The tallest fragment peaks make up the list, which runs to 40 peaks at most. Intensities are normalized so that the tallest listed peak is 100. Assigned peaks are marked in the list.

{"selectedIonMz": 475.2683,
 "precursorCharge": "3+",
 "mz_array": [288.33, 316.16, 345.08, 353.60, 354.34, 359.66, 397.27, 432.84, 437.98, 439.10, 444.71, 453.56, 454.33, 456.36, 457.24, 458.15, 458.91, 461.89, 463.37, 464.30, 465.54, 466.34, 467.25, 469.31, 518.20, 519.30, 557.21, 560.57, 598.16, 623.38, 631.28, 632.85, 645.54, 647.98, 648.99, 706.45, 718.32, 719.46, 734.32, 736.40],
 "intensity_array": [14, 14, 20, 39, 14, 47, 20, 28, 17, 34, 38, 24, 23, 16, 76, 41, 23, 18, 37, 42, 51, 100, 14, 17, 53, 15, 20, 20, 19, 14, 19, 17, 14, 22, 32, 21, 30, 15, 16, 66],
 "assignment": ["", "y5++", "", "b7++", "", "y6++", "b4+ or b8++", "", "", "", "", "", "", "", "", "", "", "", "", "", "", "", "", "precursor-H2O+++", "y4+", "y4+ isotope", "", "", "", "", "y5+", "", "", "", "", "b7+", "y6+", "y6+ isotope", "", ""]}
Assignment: GKPNIPVSIDDIR, probability 99%
Error: -0.0 ppm; Bond coverage: 3 of 12; From protein: Tyrosinase copper-binding domain-containing protein (KP509_24G040700, A0A8T2RX05); Precursor neutral mass: 1422.783 Da; Residues the ladder does not order: G1-V7, D10-R13

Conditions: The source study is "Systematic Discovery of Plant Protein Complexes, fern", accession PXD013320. The specimen is from Ceratopteris richardii. Enzyme: trypsin. Data acquired on Orbitrap Fusion. MS2 resolution: low (0.5 m/z tolerance).